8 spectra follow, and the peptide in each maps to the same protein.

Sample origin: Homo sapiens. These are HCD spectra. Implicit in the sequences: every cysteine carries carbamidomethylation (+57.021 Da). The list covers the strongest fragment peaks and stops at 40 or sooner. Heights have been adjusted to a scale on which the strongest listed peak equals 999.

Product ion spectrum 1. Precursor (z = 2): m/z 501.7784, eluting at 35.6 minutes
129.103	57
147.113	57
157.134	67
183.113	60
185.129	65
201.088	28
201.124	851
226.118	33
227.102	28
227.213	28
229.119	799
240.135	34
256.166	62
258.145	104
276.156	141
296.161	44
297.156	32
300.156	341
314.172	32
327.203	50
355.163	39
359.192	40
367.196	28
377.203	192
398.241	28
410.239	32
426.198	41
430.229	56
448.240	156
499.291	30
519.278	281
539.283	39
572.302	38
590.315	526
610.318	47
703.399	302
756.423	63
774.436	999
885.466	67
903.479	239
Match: VEALAAATEK, 0.99
Ions assigned: y8 at 774.436 | a2 at 201.124 | b2 at 229.119 | y6 at 590.315 | b3 at 300.156 | y7 at 703.399 | y5 at 519.278 | y9 at 903.479 | y3 at 377.203 | y4 at 448.240 | y2 at 276.156 | y2-H2O at 258.145 | y9-H2O at 885.466 | AL-CO internal at 157.134 | AL internal at 185.129 | y8-H2O at 756.423 | ALA internal at 256.166 | y1-H2O at 129.103 | y1 at 147.113 | y4-H2O at 430.229 | ALAA internal at 327.203 | EAL-H2O internal at 296.161 | y3-H2O at 359.192 | y6-H2O at 572.302 | EAL internal at 314.172 | EA internal at 201.088

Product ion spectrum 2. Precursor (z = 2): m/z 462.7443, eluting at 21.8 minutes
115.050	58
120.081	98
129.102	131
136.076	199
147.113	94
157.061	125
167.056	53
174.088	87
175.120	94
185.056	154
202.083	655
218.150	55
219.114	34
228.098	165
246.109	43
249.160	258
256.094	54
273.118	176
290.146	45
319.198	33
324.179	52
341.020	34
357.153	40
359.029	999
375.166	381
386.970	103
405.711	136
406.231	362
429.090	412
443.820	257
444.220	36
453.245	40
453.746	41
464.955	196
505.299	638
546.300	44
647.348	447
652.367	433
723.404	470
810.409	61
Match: SNAFVSTAK, 0.99
Ions assigned: b2 at 202.083 | y5 at 505.299 | y7 at 723.404 | y6 at 652.367 | y4 at 406.231 | b3 at 273.118 | b2-NH3 at 185.056 | y1-H2O at 129.102 | Imm-F at 120.081 | y1 at 147.113 | a2 at 174.088 | y2 at 218.150 | b3-NH3 at 256.094 | AF internal at 219.114 | y3 at 319.198

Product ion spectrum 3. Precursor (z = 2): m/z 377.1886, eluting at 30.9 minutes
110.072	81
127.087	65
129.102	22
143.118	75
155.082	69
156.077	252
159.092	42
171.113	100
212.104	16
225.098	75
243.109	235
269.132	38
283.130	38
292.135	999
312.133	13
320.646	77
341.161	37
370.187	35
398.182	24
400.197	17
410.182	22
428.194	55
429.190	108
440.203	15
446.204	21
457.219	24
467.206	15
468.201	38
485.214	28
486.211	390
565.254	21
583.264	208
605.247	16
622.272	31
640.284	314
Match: LGPGWSH, 0.99
Ions assigned: y5^2 at 292.135 | y4 at 486.211 | y6 at 640.284 | y1 at 156.077 | y2 at 243.109 | y5 at 583.264 | y3 at 429.190 | b2 at 171.113 | Imm-H at 110.072 | y6^2 at 320.646 | y2-H2O at 225.098 | a2 at 143.118 | GP internal at 155.082 | GP-CO internal at 127.087 | PGWS internal at 428.194 | Imm-W at 159.092 | y4-H2O at 468.201 | y5-H2O^2 at 283.130 | PGW internal at 341.161 | y6-H2O at 622.272 | GPGW internal at 398.182 | y5-H2O at 565.254 | GPG internal at 212.104

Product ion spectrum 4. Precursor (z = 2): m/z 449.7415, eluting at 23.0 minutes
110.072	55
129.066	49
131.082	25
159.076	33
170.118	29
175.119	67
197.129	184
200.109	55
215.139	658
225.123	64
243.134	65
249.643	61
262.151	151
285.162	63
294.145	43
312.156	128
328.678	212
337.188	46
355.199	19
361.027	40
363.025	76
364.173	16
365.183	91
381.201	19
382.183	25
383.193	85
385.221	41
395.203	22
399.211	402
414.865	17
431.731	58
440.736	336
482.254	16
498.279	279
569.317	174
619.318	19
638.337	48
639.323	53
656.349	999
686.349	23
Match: EISAVHSR, 0.99
Ions assigned: y6 at 656.349 | a2 at 215.139 | y3 at 399.211 | p-H2O^2 at 440.736 | y4 at 498.279 | y6^2 at 328.678 | y5 at 569.317 | y2 at 262.151 | b3-H2O at 312.156 | b4-H2O at 383.193 | y1 at 175.119 | b2 at 243.134 | b2-H2O at 225.123 | y5^2 at 285.162 | y4^2 at 249.643 | Imm-H at 110.072 | y6-NH3 at 639.323 | y6-H2O at 638.337 | y7^2 at 385.221 | SA internal at 159.076 | y3-NH3 at 382.183 | SA-CO internal at 131.082 | SAVH internal at 395.203 | y3-H2O at 381.201 | b6-H2O at 619.318

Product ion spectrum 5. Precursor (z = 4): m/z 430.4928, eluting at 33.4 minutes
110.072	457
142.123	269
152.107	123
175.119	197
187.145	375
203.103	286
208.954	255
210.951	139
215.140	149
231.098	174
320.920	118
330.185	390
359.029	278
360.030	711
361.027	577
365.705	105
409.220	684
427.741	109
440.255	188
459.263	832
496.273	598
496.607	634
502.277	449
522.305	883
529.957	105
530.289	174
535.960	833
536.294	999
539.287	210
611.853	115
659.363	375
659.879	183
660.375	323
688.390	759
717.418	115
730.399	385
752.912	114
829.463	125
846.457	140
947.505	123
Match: LTEGPHRVVAHLYAR, 0.99
Ions assigned: y14^3 isotope at 536.294 | y4 at 522.305 | y14^3 at 535.960 | y12^3 at 459.263 | y12^2 at 688.390 | y3 at 409.220 | Imm-H at 110.072 | y13^3 at 502.277 | y5^2 at 330.185 | y6 at 730.399 | a2 at 187.145 | y5 at 659.363 | TE-CO internal at 203.103 | y1 at 175.119 | y11^3 at 440.255 | y11^2 at 659.879 | TE internal at 231.098 | b2 at 215.140 | y7 at 829.463 | y13^2 at 752.912 | y6^2 at 365.705

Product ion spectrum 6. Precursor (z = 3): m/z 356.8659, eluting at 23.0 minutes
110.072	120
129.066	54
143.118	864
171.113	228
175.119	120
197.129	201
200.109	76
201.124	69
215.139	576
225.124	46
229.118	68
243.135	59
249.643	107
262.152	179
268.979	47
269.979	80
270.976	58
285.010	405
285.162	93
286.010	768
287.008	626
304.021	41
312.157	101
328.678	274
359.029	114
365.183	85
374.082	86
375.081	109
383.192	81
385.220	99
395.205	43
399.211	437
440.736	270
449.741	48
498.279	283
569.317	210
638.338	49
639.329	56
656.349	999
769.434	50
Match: AVEISAVHSR, 0.99
Ions assigned: y6 at 656.349 | a2 at 143.118 | EI-CO internal at 215.139 | y3 at 399.211 | y4 at 498.279 | y6^2 at 328.678 | y8-H2O^2 at 440.736 | b2 at 171.113 | y5 at 569.317 | y2 at 262.152 | y1 at 175.119 | Imm-H at 110.072 | y4^2 at 249.643 | y7^2 at 385.220 | y5^2 at 285.162 | y3^2 at 200.109 | IS internal at 201.124 | VE internal at 229.118 | EI internal at 243.135 | y7 at 769.434 | y6-H2O at 638.338 | y8^2 at 449.741 | EI-H2O internal at 225.124 | SAVH internal at 395.205

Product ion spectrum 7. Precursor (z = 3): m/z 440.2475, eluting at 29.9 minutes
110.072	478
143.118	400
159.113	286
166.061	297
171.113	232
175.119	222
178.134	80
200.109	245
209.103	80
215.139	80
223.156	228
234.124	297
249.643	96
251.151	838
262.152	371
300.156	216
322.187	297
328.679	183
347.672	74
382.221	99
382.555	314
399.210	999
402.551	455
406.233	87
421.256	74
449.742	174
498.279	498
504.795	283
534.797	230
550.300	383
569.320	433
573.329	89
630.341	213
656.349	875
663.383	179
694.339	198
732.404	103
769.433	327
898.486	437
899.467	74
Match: LHAVEISAVHSR, 0.99
Ions assigned: y3 at 399.210 | y6 at 656.349 | b2 at 251.151 | y4 at 498.279 | Imm-H at 110.072 | y11^3 at 402.551 | y5 at 569.320 | AV-CO internal at 143.118 | b5 at 550.300 | y2 at 262.152 | y7 at 769.433 | b3 at 322.187 | y3^2 at 200.109 | AV internal at 171.113 | y10^2 at 534.797 | a2 at 223.156 | y1 at 175.119 | AVE internal at 300.156 | y6^2 at 328.679 | b6 at 663.383 | y8^2 at 449.742 | b7-H2O at 732.404 | y4^2 at 249.643 | HA internal at 209.103 | b4 at 421.256

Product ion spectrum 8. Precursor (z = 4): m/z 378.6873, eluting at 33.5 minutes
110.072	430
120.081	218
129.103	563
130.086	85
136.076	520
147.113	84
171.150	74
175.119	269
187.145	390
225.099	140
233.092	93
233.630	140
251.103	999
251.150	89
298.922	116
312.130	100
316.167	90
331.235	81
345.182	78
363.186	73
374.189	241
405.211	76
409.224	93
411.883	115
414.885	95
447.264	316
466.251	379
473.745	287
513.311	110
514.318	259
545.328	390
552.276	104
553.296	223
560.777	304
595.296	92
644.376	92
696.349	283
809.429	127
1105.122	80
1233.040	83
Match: DYLSSHLTEGPHR, 0.99
Ions assigned: a2 at 251.103 | Imm-Y at 136.076 | Imm-H at 110.072 | y4 at 466.251 | y10^2 at 560.777 | y8^2 at 473.745 | y6 at 696.349 | y1 at 175.119 | y10^3 at 374.189 | y4^2 at 233.630 | SH internal at 225.099 | y7 at 809.429 | y11^3 at 411.883 | SSH internal at 312.130 | y3 at 409.224 | y5 at 595.296 | y8^3 at 316.167 | HL internal at 251.150 | y9^3 at 345.182 | y7^2 at 405.211

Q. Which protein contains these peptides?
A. Tudor-interacting repair regulator protein (NUDT16L1, Q9BRJ7).

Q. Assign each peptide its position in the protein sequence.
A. LGPGWSH (20-26), DYLSSHLTEGPHR (95-107), LTEGPHRVVAHLYAR (101-115), LHAVEISAVHSR (122-133), AVEISAVHSR (124-133), EISAVHSR (126-133), SNAFVSTAK (162-170), VEALAAATEK (189-198).

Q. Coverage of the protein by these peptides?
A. The sequence coverage is 59 of 211 residues, equal to 28%.